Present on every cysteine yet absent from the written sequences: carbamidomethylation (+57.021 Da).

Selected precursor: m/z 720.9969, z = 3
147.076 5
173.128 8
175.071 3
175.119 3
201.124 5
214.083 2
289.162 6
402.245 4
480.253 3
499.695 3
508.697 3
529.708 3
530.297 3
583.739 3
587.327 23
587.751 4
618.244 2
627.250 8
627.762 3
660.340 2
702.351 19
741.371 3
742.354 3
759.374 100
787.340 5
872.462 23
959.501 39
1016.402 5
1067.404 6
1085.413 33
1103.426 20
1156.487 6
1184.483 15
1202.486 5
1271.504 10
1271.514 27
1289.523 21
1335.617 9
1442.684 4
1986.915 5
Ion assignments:
147.076 → a2
173.128 → SL-CO internal
175.071 → b2
175.119 → y1
201.124 → SL internal
214.083 → b3-H2O
289.162 → y2
402.245 → y3
480.253 → y9 2+
499.695 → b11-H2O 2+
508.697 → b11 2+
530.297 → y4
587.327 → y5
702.351 → y6
741.371 → y7-H2O
742.354 → y7-NH3
759.374 → y7
872.462 → y8
959.501 → y9
1016.402 → b11
1085.413 → b12-H2O
1103.426 → b12
1184.483 → b13-H2O
1202.486 → b13
1271.514 → b14-H2O
1289.523 → b14
1986.915 → y20
First choice: SSGGSEHSTEGSVSLGDGQLNR
Match confidence: very strong
Alternatives: n/a
Formula: C84H137N29O38; Monoisotopic mass: 2159.9679 Da; Precursor mass error: +0.4 ppm; Backbone bonds with an ion: 12 of 21; Source protein: La-related protein 4 (LARP4, Q71RC2); Position in protein: 381-402; Species: Homo sapiens

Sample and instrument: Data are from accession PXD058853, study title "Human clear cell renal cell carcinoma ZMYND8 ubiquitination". Species: Homo sapiens. Sample details: strain: HEK293T; material: cell lysate immunoprecipitate; genotype: overexpression of tagged ZMYND8, ubiquitin and SPOP. Digestion enzyme: trypsin. MS/MS acquired on LTQ Orbitrap Elite. Fragments with a clear isotope pattern were recalculated as singly charged ions.